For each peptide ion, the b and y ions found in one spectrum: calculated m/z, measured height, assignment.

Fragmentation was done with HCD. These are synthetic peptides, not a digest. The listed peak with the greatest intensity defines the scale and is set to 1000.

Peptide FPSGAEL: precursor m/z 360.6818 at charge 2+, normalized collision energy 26
m/z=132.102; int=1000; ion=y1 / m/z=245.128; int=115; ion=b2 / m/z=389.182; int=147; ion=b4 / m/z=460.219; int=229; ion=b5 / m/z=589.262; int=251; ion=b6

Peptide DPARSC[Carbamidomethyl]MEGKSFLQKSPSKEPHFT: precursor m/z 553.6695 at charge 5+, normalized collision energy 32
m/z=120.066; int=912; ion=y1 / m/z=213.087; int=463; ion=b2 / m/z=220.616; int=128; ion=b4^2 / m/z=264.132; int=49; ion=b5^2 / m/z=267.134; int=651; ion=y2 / m/z=284.124; int=73; ion=b3 / m/z=344.148; int=247; ion=b6^2 / m/z=379.695; int=44; ion=y6^2 /
m/z=404.193; int=213; ion=y3 / m/z=409.668; int=98; ion=b7^2 / m/z=423.211; int=113; ion=y7^2 / m/z=471.738; int=412; ion=y8^2 / m/z=501.246; int=1000; ion=y4 / m/z=502.700; int=42; ion=b9^2 / m/z=515.254; int=294; ion=y9^2 / m/z=527.257; int=467; ion=b5 /
m/z=579.301; int=333; ion=y10^2 / m/z=606.656; int=208; ion=y16^3 / m/z=608.291; int=220; ion=b16^3 / m/z=630.288; int=188; ion=y5 / m/z=643.330; int=144; ion=y11^2 / m/z=649.671; int=70; ion=y17^3 / m/z=687.288; int=211; ion=b6 / m/z=693.351; int=146; ion=y18^3 /
m/z=699.872; int=105; ion=y12^2 / m/z=773.407; int=111; ion=y13^2 / m/z=816.923; int=122; ion=y14^2 / m/z=818.328; int=108; ion=b7 / m/z=942.468; int=271; ion=y8 / m/z=1029.500; int=80; ion=y9

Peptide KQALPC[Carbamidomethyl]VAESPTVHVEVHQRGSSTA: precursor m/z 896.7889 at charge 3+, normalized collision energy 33
m/z=110.071; int=180; ion=imm H / m/z=257.161; int=83; ion=b2 / m/z=328.198; int=84; ion=b3 / m/z=441.282; int=337; ion=b4 / m/z=654.326; int=195; ion=y12^2 / m/z=706.348; int=90; ion=y7 / m/z=759.890; int=103; ion=b14^2 / m/z=802.911; int=111; ion=y15^2 /
m/z=843.407; int=214; ion=y8 / m/z=846.427; int=97; ion=y16^2 / m/z=942.475; int=243; ion=y9 / m/z=946.466; int=79; ion=y18^2 / m/z=996.001; int=51; ion=y19^2 / m/z=1071.518; int=417; ion=y10 / m/z=1076.016; int=73; ion=y20^2 / m/z=1124.542; int=1000; ion=y21^2 /
m/z=1170.586; int=243; ion=y11 / m/z=1181.084; int=75; ion=y22^2 / m/z=1181.598; int=77; ion=b11 / m/z=1216.603; int=112; ion=y23^2 / m/z=1307.645; int=161; ion=y12

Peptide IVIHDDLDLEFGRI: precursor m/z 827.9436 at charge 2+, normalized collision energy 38
m/z=213.160; int=779; ion=b2 / m/z=345.224; int=125; ion=y3 / m/z=463.303; int=61; ion=b4 / m/z=492.293; int=407; ion=y4 / m/z=578.330; int=67; ion=b5 / m/z=621.336; int=389; ion=y5 / m/z=665.325; int=672; ion=y11^2 / m/z=734.420; int=911; ion=y6 /
m/z=849.446; int=442; ion=y7 / m/z=921.468; int=102; ion=b8 / m/z=962.531; int=486; ion=y8 / m/z=1077.557; int=549; ion=y9 / m/z=1192.584; int=1000; ion=y10 / m/z=1329.643; int=537; ion=y11 / m/z=1442.727; int=176; ion=y12

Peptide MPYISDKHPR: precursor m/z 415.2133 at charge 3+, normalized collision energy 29
m/z=175.119; int=277; ion=y1 / m/z=205.119; int=254; ion=y3^2 / m/z=229.101; int=38; ion=b2 / m/z=269.166; int=190; ion=y4^2 / m/z=272.172; int=732; ion=y2 / m/z=326.680; int=26; ion=y5^2 / m/z=370.196; int=352; ion=y6^2 / m/z=392.164; int=79; ion=b3 /
m/z=409.231; int=479; ion=y3 / m/z=426.738; int=486; ion=y7^2 / m/z=508.270; int=648; ion=y8^2 / m/z=537.326; int=432; ion=y4 / m/z=556.796; int=789; ion=y9^2 / m/z=652.353; int=190; ion=y5 / m/z=739.385; int=1000; ion=y6 / m/z=852.469; int=580; ion=y7 /
m/z=1015.532; int=239; ion=y8

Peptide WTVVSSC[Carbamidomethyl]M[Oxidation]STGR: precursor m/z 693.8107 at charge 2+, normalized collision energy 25
m/z=175.119; int=45; ion=y1 / m/z=232.140; int=48; ion=y2 / m/z=288.134; int=286; ion=b2 / m/z=333.188; int=38; ion=y3 / m/z=387.203; int=217; ion=b3 / m/z=420.220; int=49; ion=y4 / m/z=451.179; int=38; ion=y8^2 / m/z=486.271; int=106; ion=b4 /
m/z=500.713; int=55; ion=y9^2 / m/z=550.247; int=97; ion=y10^2 / m/z=567.255; int=40; ion=y5 / m/z=573.303; int=15; ion=b5 / m/z=600.771; int=13; ion=y11^2 / m/z=727.286; int=122; ion=y6 / m/z=814.318; int=274; ion=y7 / m/z=901.350; int=1000; ion=y8 /
m/z=1000.419; int=645; ion=y9 / m/z=1099.487; int=482; ion=y10 / m/z=1200.535; int=131; ion=y11

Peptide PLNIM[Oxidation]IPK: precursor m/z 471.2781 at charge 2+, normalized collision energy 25
m/z=147.113; int=51; ion=y1 / m/z=211.144; int=623; ion=b2 / m/z=244.166; int=464; ion=y2 / m/z=325.187; int=192; ion=b3 / m/z=357.250; int=61; ion=y3 / m/z=422.752; int=37; ion=y7^2 / m/z=438.271; int=68; ion=b4 / m/z=504.285; int=118; ion=y4 /
m/z=585.307; int=139; ion=b5 / m/z=617.369; int=143; ion=y5 / m/z=698.391; int=176; ion=b6 / m/z=731.412; int=1000; ion=y6 / m/z=795.443; int=13; ion=b7 / m/z=844.496; int=365; ion=y7

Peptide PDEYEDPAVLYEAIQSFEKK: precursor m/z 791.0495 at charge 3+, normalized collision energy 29
m/z=147.113; int=295; ion=y1 / m/z=213.087; int=1000; ion=b2 / m/z=275.208; int=387; ion=y2 / m/z=342.130; int=879; ion=b3 / m/z=404.250; int=125; ion=y3 / m/z=475.769; int=119; ion=y8^2 / m/z=505.193; int=301; ion=b4 / m/z=540.290; int=86; ion=y9^2 /
m/z=551.319; int=149; ion=y4 / m/z=621.822; int=406; ion=y10^2 / m/z=634.235; int=282; ion=b5 / m/z=638.351; int=518; ion=y5 / m/z=678.364; int=277; ion=y11^2 / m/z=727.898; int=184; ion=y12^2 / m/z=749.262; int=888; ion=b6 / m/z=763.417; int=290; ion=y13^2 /
m/z=766.409; int=535; ion=y6 / m/z=811.943; int=988; ion=y14^2 / m/z=869.457; int=540; ion=y15^2 / m/z=879.493; int=522; ion=y7 / m/z=917.352; int=853; ion=b8 / m/z=933.978; int=523; ion=y16^2 / m/z=950.531; int=778; ion=y8 / m/z=1015.509; int=299; ion=y17^2 /
m/z=1016.421; int=728; ion=b9 / m/z=1079.573; int=627; ion=y9 / m/z=1080.031; int=315; ion=y18^2 / m/z=1129.505; int=421; ion=b10 / m/z=1137.544; int=270; ion=y19^2 / m/z=1242.636; int=742; ion=y10 / m/z=1355.721; int=455; ion=y11 / m/z=1454.789; int=109; ion=y12